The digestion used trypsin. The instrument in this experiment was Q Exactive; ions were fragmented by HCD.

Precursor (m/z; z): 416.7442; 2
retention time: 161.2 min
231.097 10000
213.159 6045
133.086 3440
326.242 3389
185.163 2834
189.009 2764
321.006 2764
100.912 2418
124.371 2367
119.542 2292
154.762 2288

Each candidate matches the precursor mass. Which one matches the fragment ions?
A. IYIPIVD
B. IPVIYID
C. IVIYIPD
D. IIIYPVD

C, IVIYIPD.

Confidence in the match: 95%
Marked peaks:
231.097 y2
213.159 b2
326.242 b3
185.163 a2